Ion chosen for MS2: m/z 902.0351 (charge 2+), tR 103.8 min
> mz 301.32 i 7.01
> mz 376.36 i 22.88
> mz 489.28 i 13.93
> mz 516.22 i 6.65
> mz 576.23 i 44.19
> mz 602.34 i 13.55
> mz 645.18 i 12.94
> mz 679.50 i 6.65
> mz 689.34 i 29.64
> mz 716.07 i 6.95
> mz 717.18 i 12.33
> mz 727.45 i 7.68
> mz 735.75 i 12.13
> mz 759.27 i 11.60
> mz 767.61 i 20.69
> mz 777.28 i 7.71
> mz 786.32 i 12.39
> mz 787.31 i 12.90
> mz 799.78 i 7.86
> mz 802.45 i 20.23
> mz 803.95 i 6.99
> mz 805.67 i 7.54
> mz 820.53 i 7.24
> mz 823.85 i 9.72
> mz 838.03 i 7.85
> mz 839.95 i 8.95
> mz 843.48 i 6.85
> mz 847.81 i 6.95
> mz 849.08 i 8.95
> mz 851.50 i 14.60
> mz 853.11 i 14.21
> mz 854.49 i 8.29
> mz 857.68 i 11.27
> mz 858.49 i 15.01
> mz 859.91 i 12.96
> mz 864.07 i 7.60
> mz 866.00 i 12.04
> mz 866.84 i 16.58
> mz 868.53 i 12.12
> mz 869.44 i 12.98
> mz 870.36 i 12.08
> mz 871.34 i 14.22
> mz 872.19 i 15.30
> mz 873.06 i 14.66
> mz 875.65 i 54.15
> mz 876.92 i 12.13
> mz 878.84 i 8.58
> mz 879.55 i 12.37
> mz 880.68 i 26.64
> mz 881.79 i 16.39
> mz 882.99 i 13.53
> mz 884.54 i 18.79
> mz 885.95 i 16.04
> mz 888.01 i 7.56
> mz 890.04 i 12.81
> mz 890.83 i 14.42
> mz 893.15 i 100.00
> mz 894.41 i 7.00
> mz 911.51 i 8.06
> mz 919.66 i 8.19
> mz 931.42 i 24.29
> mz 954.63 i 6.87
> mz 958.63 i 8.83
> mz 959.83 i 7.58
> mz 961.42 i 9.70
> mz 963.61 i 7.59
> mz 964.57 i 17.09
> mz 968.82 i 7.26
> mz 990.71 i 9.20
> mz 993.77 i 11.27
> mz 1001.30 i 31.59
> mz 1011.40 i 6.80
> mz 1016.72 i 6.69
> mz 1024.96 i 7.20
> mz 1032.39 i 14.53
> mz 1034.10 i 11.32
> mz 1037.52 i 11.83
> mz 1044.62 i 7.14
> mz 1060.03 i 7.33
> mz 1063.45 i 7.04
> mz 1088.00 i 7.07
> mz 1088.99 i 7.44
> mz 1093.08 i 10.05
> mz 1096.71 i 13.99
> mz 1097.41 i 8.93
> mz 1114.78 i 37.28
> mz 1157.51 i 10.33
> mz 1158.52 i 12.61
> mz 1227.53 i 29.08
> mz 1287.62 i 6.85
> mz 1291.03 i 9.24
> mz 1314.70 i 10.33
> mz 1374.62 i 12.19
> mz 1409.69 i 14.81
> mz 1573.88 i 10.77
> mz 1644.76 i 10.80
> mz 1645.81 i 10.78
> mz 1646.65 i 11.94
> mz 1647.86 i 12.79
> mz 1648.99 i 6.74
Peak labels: y2 +LK(+229.16) at 489.28, y3 +S at 576.23, y4 +L at 689.34, y5 +L at 802.45, y6 +E at 931.42, y7 +L at 1044.62, y8 +N at 1158.52, y9 +E at 1287.62, y10 +S at 1374.62, b3 +(+229.16)-AQS at 516.22, b4 +E at 645.18, b5 +N at 759.27, b6 +L at 872.19, b7 +E at 1001.30, b9 +LL at 1227.53, b10 +S at 1314.70, b8-NH3 at 1097.41, b11-H2O at 1409.69, parent-H2O^2+ at 893.15
Sequence: (+229.16)-AQSENLELLSLK(+229.16) - 99%
Mods: a TMT 6/10/11-plex tag on the N-terminus and a TMT 6/10/11-plex tag on K12; Elemental formula: C74[13C]8H141N17[15N]2O25; Mass error: +0.1 ppm; Share of listed intensity explained: 30%; Bond coverage: 9 of 11; Neutral mass: 1802.056 Da

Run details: Species sampled: Mus musculus. For digestion, trypsin was used. MS/MS fragmentation: CID. Fragment m/z values are accurate only to about 0.5.